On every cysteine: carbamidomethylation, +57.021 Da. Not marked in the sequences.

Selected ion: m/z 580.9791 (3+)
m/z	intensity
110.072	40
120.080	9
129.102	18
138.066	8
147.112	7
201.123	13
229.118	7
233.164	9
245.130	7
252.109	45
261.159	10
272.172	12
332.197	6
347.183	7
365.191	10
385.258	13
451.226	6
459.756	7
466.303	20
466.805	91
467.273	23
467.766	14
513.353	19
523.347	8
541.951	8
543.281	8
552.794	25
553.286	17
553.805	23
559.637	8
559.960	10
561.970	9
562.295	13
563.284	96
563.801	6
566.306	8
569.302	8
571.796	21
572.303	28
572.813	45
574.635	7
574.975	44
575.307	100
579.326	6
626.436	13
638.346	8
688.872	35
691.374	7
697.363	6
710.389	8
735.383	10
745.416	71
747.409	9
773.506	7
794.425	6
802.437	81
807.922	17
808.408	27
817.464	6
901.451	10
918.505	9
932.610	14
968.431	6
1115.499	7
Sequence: HNLTLNDCFLKIPR
P(correct): 99%
Alternatives: none found
Neutral mass: 1739.915 Da
What each peak is: 110.072 imm H, 120.080 imm F, 233.164 internal-FL-CO, 252.109 b2, 261.159 internal-FL, 272.172 y2, 347.183 b6++, 365.191 b3, 385.258 y3, 467.273 y7++, 513.353 y4, 562.295 b5-NH3, 574.975 precursor-H2O+++, 575.307 precursor-NH3+++, 579.326 b5, 626.436 y5, 638.346 y10++, 688.872 y11++, 735.383 b12++, 745.416 y12++, 773.506 y6, 802.437 y13++, 808.408 b7, 968.431 b8, 1115.499 b9

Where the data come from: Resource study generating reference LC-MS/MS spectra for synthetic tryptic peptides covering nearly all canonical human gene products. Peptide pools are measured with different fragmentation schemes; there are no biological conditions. Conditions of this sample: run type: standard. Which fragmentation method? HCD. These are synthetic peptides, not a digest.